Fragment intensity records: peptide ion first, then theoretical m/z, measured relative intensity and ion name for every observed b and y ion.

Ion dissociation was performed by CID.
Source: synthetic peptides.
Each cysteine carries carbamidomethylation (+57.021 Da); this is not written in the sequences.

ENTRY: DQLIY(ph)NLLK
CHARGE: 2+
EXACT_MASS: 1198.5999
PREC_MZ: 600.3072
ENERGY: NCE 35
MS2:
pico m/z 244.09, int. 589 (b2);
pico m/z 260.20, int. 40 (y2);
pico m/z 357.18, int. 569 (b3);
pico m/z 373.28, int. 10 (y3);
pico m/z 470.26, int. 330 (b4);
pico m/z 478.76, int. 120 (y7(2+));
pico m/z 487.32, int. 60 (y4);
pico m/z 542.79, int. 20 (y8(2+));
pico m/z 713.29, int. 40 (b5);
pico m/z 730.35, int. 999 (y5);
pico m/z 843.44, int. 969 (y6);
pico m/z 940.42, int. 60 (b7);
pico m/z 956.52, int. 939 (y7);
pico m/z 1053.50, int. 110 (b8)

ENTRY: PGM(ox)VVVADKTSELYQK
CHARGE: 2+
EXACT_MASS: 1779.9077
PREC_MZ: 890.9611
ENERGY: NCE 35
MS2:
pico m/z 275.17, int. 40 (y2);
pico m/z 302.12, int. 160 (b3);
pico m/z 401.19, int. 290 (b4);
pico m/z 438.23, int. 200 (y3);
pico m/z 498.77, int. 10 (y8(2+));
pico m/z 500.25, int. 370 (b5);
pico m/z 507.77, int. 70 (b10(2+));
pico m/z 551.32, int. 300 (y4);
pico m/z 556.29, int. 20 (y9(2+));
pico m/z 599.32, int. 340 (b6);
pico m/z 615.81, int. 20 (b12(2+));
pico m/z 670.36, int. 200 (b7);
pico m/z 672.35, int. 50 (b13(2+));
pico m/z 680.36, int. 80 (y5);
pico m/z 690.87, int. 70 (y12(2+));
pico m/z 740.41, int. 110 (y13(2+));
pico m/z 753.88, int. 50 (b14(2+));
pico m/z 767.39, int. 260 (y6);
pico m/z 785.39, int. 549 (b8);
pico m/z 813.92, int. 190 (y14(2+));
pico m/z 817.91, int. 250 (b15(2+));
pico m/z 842.43, int. 160 (y15(2+));
pico m/z 868.44, int. 460 (y7);
pico m/z 913.48, int. 130 (b9);
pico m/z 996.54, int. 769 (y8);
pico m/z 1014.53, int. 60 (b10);
pico m/z 1101.56, int. 30 (b11);
pico m/z 1111.56, int. 539 (y9);
pico m/z 1182.60, int. 999 (y10);
pico m/z 1230.60, int. 240 (b12);
pico m/z 1281.67, int. 979 (y11);
pico m/z 1343.69, int. 210 (b13);
pico m/z 1380.74, int. 390 (y12);
pico m/z 1479.81, int. 90 (y13);
pico m/z 1506.75, int. 250 (b14);
pico m/z 1634.81, int. 40 (b15)

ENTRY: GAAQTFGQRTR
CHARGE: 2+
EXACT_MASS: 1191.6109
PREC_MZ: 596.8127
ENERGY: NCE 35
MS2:
pico m/z 175.12, int. 250 (y1);
pico m/z 200.10, int. 874 (b3);
pico m/z 276.17, int. 812 (y2);
pico m/z 309.18, int. 125 (y5(2+));
pico m/z 328.16, int. 250 (b4);
pico m/z 382.71, int. 437 (y6(2+));
pico m/z 429.21, int. 312 (b5);
pico m/z 432.27, int. 187 (y3);
pico m/z 433.24, int. 437 (y7(2+));
pico m/z 497.26, int. 562 (y8(2+));
pico m/z 509.76, int. 62 (b10(2+));
pico m/z 532.78, int. 937 (y9(2+));
pico m/z 560.33, int. 187 (y4);
pico m/z 568.30, int. 125 (y10(2+));
pico m/z 576.28, int. 999 (b6);
pico m/z 617.35, int. 500 (y5);
pico m/z 633.30, int. 62 (b7);
pico m/z 761.36, int. 62 (b8);
pico m/z 764.42, int. 437 (y6);
pico m/z 865.46, int. 437 (y7);
pico m/z 917.46, int. 749 (b9);
pico m/z 993.52, int. 62 (y8);
pico m/z 1018.51, int. 874 (b10)

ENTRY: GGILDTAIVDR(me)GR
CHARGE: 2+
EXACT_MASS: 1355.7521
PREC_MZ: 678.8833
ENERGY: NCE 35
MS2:
pico m/z 228.13, int. 40 (b3);
pico m/z 232.14, int. 20 (y2);
pico m/z 341.22, int. 20 (b4);
pico m/z 365.22, int. 20 (y6(2+));
pico m/z 400.74, int. 30 (y7(2+));
pico m/z 402.26, int. 549 (y3);
pico m/z 451.26, int. 999 (y8(2+));
pico m/z 456.25, int. 30 (b5);
pico m/z 508.78, int. 40 (y9(2+));
pico m/z 517.28, int. 20 (y4);
pico m/z 557.29, int. 60 (b6);
pico m/z 565.32, int. 80 (y10(2+));
pico m/z 591.83, int. 20 (b12(2+));
pico m/z 616.35, int. 30 (y5);
pico m/z 621.86, int. 70 (y11(2+));
pico m/z 628.33, int. 100 (b7);
pico m/z 650.37, int. 240 (y12(2+));
pico m/z 729.44, int. 40 (y6);
pico m/z 741.41, int. 110 (b8);
pico m/z 800.47, int. 10 (y7);
pico m/z 840.48, int. 70 (b9);
pico m/z 901.52, int. 10 (y8);
pico m/z 955.51, int. 140 (b10);
pico m/z 1016.55, int. 30 (y9);
pico m/z 1125.63, int. 20 (b11);
pico m/z 1182.65, int. 40 (b12)

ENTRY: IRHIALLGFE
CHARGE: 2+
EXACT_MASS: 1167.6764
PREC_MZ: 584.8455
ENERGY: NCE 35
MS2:
pico m/z 270.19, int. 42 (b2);
pico m/z 295.13, int. 166 (y2);
pico m/z 296.19, int. 52 (b5(2+));
pico m/z 352.15, int. 187 (y3);
pico m/z 352.73, int. 62 (b6(2+));
pico m/z 407.25, int. 52 (b3);
pico m/z 409.27, int. 198 (b7(2+));
pico m/z 437.78, int. 739 (b8(2+));
pico m/z 450.25, int. 21 (y8(2+));
pico m/z 465.23, int. 323 (y4);
pico m/z 511.32, int. 999 (b9(2+));
pico m/z 520.34, int. 333 (b4);
pico m/z 528.30, int. 198 (y9(2+));
pico m/z 578.32, int. 94 (y5);
pico m/z 591.37, int. 187 (b5);
pico m/z 649.36, int. 146 (y6);
pico m/z 704.46, int. 520 (b6);
pico m/z 762.44, int. 42 (y7);
pico m/z 817.54, int. 708 (b7);
pico m/z 874.56, int. 312 (b8);
pico m/z 899.50, int. 83 (y8);
pico m/z 1021.63, int. 83 (b9)